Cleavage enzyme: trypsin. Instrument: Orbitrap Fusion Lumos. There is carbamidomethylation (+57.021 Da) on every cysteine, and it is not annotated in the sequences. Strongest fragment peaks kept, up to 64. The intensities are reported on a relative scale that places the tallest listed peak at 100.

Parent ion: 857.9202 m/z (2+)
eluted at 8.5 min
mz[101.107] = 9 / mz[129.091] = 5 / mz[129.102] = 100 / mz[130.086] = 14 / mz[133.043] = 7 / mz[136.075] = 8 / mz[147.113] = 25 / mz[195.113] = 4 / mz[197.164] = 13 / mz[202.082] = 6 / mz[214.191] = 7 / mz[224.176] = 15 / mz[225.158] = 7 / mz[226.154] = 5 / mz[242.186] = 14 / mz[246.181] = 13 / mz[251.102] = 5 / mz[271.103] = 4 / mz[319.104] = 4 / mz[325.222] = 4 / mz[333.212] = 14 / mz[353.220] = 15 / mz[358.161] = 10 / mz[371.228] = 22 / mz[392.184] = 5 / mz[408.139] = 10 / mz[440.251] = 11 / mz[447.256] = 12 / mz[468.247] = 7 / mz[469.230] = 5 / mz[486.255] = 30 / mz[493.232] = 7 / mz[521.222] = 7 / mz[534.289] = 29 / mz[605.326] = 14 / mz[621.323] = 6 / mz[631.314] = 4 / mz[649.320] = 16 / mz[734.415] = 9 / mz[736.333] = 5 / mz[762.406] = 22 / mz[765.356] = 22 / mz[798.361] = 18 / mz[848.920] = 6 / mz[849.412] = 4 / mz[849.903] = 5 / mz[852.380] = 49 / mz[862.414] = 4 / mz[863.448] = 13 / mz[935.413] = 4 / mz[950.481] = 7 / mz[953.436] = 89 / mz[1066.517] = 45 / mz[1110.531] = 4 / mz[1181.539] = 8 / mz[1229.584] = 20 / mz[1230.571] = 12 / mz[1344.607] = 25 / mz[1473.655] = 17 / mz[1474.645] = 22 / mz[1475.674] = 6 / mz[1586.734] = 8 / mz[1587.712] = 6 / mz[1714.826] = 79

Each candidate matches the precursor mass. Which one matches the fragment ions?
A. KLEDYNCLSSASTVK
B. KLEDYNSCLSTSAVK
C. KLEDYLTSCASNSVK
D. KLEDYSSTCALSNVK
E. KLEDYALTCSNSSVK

C
Matches among the b and y ions: 11 for A, 11 for B, 22 for C, 12 for D and 15 for E.

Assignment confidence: almost certain
Marked peaks: 101.107 -> a1, 129.102 -> y1-H2O, 130.086 -> y1-NH3, 133.043 -> imm(C(cam)), 136.075 -> imm(Y), 147.113 -> y1, 202.082 -> internal SN, 214.191 -> a2, 224.176 -> b2-H2O, 225.158 -> b2-NH3, 242.186 -> b2, 246.181 -> y2, 319.104 -> internal SCA, 333.212 -> y3, 353.220 -> b3-H2O, 358.161 -> internal LED, 371.228 -> b3, 392.184 -> internal DYL, 408.139 -> internal EDY, 447.256 -> y4, 468.247 -> b4-H2O, 469.230 -> b4-NH3, 486.255 -> b4, 493.232 -> internal DYLT, 521.222 -> internal LEDY, 534.289 -> y5, 605.326 -> y6, 621.323 -> a5, 631.314 -> b5-H2O, 649.320 -> b5, 762.406 -> b6, 765.356 -> y7, 848.920 -> parent-H2O++, 849.412 -> parent-NH3++, 852.380 -> y8, 863.448 -> b7, 950.481 -> b8, 953.436 -> y9, 1066.517 -> y10, 1181.539 -> b10, 1229.584 -> y11, 1344.607 -> y12, 1473.655 -> y13, 1586.734 -> y14, 1714.826 -> parent